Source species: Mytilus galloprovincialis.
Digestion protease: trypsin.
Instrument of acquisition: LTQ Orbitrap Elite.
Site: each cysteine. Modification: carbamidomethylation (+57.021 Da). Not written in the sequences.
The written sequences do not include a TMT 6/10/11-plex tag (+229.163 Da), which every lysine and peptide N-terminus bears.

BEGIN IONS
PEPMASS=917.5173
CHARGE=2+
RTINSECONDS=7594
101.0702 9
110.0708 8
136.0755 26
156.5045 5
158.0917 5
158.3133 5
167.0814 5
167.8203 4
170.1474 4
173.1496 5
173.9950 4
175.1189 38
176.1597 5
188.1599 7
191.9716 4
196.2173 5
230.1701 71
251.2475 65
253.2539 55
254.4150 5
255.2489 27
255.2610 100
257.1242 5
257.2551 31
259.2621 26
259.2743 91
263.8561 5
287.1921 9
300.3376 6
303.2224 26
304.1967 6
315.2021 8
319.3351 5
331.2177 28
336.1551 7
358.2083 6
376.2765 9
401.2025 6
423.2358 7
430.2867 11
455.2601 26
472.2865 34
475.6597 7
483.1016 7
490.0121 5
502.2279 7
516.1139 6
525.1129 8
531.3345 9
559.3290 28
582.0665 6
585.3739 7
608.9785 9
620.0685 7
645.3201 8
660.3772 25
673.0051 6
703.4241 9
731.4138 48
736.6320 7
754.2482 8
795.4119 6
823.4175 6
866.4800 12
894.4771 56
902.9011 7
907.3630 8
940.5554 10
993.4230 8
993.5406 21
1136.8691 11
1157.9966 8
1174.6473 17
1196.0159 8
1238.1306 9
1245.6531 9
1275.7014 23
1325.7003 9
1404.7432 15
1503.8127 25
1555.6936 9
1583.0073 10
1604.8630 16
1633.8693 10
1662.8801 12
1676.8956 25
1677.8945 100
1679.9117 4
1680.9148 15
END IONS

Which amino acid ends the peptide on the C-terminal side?
Arginine, i.e. R.

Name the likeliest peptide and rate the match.
TVETAYVQQLPSLR 99%

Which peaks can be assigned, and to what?
101.07: imm Q
136.08: imm Y
158.09: y1-17
175.12: y1
230.17: cleaved tag
303.22: a1
331.22: b1
336.16: int(TAY)
358.21: y3-17
401.20: int(VETA)
430.29: b2
455.26: y4-17
472.29: y4
531.33: a3
559.33: b3
585.37: y5
660.38: b4
731.41: b5
866.48: a6
894.48: b6
940.56: y8
993.54: b7
1174.65: y10
1275.70: y11
1404.74: y12
1503.81: y13

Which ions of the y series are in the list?
y1, y4, y5, y8, y10, y11, y12 and y13.

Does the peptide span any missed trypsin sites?
No, none.

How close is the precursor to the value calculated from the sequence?
The m/z should be 917.5172 in theory, so the error is +0.1 ppm.

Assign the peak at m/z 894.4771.
Peak at m/z 894.4771, assigned b6: the first 6 residues (TVETAY), charge 1+.